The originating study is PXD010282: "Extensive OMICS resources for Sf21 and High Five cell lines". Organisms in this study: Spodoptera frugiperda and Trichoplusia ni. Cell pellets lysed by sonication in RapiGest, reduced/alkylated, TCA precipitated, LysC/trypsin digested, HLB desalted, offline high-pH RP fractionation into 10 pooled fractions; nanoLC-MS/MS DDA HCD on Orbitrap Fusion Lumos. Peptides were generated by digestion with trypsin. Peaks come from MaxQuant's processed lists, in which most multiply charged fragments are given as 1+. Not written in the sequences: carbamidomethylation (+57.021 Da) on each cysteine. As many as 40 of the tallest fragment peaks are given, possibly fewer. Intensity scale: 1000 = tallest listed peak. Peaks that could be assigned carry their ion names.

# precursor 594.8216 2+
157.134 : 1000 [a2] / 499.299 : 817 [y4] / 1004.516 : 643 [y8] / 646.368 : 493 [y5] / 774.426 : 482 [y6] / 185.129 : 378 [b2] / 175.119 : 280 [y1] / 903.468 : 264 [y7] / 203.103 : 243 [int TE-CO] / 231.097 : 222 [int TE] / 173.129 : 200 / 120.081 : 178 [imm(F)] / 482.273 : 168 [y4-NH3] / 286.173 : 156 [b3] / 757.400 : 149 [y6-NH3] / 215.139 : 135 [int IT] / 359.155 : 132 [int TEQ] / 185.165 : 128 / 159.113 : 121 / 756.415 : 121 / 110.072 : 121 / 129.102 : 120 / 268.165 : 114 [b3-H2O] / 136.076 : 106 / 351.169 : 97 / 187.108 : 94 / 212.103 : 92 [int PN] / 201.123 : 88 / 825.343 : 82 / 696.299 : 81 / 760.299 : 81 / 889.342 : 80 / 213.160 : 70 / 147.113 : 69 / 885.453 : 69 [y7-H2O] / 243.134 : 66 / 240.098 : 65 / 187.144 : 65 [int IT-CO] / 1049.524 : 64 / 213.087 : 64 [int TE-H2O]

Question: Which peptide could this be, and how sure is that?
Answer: AITEQFPNLR
How sure: confident